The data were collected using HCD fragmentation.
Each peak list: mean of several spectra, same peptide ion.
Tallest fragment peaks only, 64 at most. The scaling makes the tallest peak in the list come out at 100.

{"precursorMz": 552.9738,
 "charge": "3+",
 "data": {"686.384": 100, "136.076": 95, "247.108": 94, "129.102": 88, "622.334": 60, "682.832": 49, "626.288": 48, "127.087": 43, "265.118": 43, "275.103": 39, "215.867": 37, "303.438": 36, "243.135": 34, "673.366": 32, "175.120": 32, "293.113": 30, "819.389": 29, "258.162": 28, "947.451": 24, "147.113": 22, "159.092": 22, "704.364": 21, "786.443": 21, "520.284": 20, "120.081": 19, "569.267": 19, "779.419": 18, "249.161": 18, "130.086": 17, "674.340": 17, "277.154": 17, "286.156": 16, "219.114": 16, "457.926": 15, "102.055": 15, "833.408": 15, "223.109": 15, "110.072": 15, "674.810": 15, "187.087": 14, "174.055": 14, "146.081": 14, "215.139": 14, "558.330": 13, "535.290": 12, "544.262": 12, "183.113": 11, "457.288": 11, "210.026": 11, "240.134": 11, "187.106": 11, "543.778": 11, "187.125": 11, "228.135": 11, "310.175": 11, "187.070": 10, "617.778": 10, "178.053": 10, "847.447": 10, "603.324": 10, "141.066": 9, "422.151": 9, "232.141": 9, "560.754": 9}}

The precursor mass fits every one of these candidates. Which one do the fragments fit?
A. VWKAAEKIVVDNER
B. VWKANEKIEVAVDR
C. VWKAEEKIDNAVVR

Selected: C, VWKAEEKIDNAVVR.

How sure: very strong
Interpreted peaks:
immonium E 102.055
immonium W 159.092
y1 175.120
y3++ 187.125
a2 258.162
b2 286.156
y12+++ 457.926
y5 558.330
y11++ 622.334
y6 673.366
y12++ 686.384
y13++ 779.419
y7 786.443